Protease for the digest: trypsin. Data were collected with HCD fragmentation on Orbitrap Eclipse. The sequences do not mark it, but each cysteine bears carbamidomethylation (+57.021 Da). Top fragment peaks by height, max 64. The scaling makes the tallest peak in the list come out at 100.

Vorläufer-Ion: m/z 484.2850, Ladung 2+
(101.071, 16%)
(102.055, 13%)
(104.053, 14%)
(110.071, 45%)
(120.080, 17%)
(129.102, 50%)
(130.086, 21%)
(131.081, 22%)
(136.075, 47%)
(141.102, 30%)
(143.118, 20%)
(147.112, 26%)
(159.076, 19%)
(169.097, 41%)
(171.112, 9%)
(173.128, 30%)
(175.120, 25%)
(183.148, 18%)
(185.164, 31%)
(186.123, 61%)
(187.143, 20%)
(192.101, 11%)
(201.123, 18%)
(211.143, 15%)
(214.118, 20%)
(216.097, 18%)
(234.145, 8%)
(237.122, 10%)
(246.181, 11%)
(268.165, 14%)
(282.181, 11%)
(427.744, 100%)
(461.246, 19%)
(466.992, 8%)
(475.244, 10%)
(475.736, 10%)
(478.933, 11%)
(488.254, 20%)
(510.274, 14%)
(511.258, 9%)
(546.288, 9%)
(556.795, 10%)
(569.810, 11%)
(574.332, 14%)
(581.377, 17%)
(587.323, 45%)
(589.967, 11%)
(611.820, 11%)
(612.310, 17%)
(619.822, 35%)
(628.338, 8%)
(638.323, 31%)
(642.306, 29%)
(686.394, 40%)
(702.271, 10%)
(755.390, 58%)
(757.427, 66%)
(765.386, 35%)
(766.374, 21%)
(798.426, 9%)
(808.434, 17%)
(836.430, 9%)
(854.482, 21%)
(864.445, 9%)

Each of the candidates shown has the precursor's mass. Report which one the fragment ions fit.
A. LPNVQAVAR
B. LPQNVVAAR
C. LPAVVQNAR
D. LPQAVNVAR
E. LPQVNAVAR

C, namely LPAVVQNAR.

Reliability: 99%
Identified fragments: {"y(1)": 175.120, "y(4)": 488.254, "y(5)": 587.323, "y(6)": 686.394, "y(7)": 757.427, "y(8)": 854.482, "y(8)++": 427.744, "b(2)": 211.143, "b(3)": 282.181, "a(2)": 183.148, "internal PAV": 268.165, "imm Q": 101.071}